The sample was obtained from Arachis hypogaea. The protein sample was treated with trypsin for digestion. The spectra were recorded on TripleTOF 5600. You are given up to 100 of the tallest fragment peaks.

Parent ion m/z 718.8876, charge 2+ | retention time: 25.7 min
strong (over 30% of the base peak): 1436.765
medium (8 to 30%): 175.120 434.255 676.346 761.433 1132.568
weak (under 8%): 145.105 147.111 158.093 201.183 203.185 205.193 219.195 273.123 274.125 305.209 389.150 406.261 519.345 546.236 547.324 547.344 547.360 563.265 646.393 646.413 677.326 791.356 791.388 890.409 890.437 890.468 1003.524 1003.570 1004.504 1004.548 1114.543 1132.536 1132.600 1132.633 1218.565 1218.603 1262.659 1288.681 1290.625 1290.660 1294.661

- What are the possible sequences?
  (+304.21)-EIVDLC(+57.02)LDR
Certainty: almost certain

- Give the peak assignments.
  m/z 1436.77: precursor+
m/z 676.35: y(5)+
m/z 434.26: b(1)+
m/z 175.12: y(1)+
m/z 761.43: b(4)+
m/z 1003.52: y(8)+
m/z 890.44: y(7)+
m/z 547.34: b(2)+
m/z 646.41: b(3)+
m/z 389.15: int(DLC(+57.02))
m/z 1262.66: b(8)+
m/z 273.12: y(2)-NH3+
m/z 519.35: a(2)+
m/z 563.27: y(4)+
m/z 406.26: a(1)+
m/z 546.24: y(4)-NH3+
m/z 158.09: y(1)-NH3+

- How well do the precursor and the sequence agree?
  The deviation from the calculated m/z of 718.8897 is -2.9 ppm.

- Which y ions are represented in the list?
  y1, y4, y5, y7 and y8.